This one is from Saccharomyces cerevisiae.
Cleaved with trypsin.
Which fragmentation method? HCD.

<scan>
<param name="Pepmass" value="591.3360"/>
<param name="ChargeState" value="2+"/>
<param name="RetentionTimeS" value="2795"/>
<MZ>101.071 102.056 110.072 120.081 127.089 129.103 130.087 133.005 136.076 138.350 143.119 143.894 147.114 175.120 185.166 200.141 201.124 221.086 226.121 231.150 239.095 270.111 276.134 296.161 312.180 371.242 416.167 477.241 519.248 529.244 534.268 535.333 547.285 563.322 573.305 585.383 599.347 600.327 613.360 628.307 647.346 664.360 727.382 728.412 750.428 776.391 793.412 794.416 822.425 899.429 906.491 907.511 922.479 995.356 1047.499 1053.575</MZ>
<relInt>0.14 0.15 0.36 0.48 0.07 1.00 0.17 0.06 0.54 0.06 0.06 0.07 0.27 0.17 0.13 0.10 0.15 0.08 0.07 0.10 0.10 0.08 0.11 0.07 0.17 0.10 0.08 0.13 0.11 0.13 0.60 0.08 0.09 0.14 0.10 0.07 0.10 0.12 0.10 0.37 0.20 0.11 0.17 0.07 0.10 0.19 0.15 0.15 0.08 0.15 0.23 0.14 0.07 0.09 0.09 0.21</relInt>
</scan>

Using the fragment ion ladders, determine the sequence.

For the precursor at m/z 591.3360 in charge state 2+, the neutral mass is 1180.657 Da.

For the y series, read from the C-terminus and start from water plus a proton (19.018):
y1 147.114: +128.096 = K
y? 535.333: +388.219 = a gap, left open
y? 664.360: +129.027 = E
y? 793.412: +129.052 = E
y? 906.491: +113.079 = L/I
y? 1053.575: +147.084 = F
Taking the last y ion from MH+ leaves 128.09 = K

With a proton (1.007) as the starting point, the b ladder from the N-terminus reads:
b? 647.346: +646.339 = a gap, left open
b? 794.416: +147.070 = F
b? 922.479: +128.063 = Q
Spacing between the final b ion and MH+ minus water: 241.18 = possibly K + L/I (order not shown)

Given the precursor mass, the b ion at 922.479 and the y ion at 147.114 break bonds that are 113.08 apart: L/I

The peptide matched here is KFLEEFQLK; its mass is calculated as 1180.649 Da. The steps do not tell L from I, so the letters chosen there are not shown by the ladders.

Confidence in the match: 0.99
Peaks accounted for:
ion	m/z
y1-H2O	129.10
immonium F	120.08
y1	147.11
y7	906.49
y8	1053.58
b5	647.35
b6-H2O	776.39
y1-NH3	130.09
b6	794.42
y6	793.41
immonium E	102.06
immonium Q	101.07
int FLEE	519.25
y5	664.36
b3-H2O	371.24
y4	535.33
b7	922.48